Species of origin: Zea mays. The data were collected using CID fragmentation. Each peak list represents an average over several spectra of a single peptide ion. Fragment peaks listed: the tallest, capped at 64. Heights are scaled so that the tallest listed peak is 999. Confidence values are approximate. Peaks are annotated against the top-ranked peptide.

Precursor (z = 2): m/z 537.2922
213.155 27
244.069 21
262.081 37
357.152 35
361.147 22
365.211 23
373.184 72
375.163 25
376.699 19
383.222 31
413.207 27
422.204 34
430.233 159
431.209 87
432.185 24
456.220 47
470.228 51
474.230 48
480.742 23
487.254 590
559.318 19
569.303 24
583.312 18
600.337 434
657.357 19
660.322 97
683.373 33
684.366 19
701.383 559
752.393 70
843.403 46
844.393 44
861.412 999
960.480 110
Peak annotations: 861.412 y8 | 487.254 y5 | 701.383 y7 | 600.337 y6 | 430.233 y4 | 960.480 y9 | 431.209 y8++ | 373.184 b3 | 470.228 y5-NH3 | 474.230 b4 | 456.220 b4-H2O | 843.403 y8-H2O | 844.393 y8-H2O isotope | 262.081 int(C[Carbamidomethyl]T) | 357.152 int(C[Carbamidomethyl]TL-H2O) | 422.204 y8-H2O++ | 683.373 y7-H2O | 413.207 y4-NH3 | 213.155 b2 | 375.163 int(C[Carbamidomethyl]TL) | 432.185 int(C[Carbamidomethyl]TLG) | 569.303 b5-H2O | 480.742 y9++ | 361.147 int(VC[Carbamidomethyl]T) | 244.069 int(C[Carbamidomethyl]T-H2O) | 684.366 y7-H2O isotope | 583.312 y6-NH3
Top candidate: LVC[Carbamidomethyl]TLGPASR
Chance of being right: 99%
Elemental formula: C45H80N14O14S; Backbone bonds with an ion: 6 of 9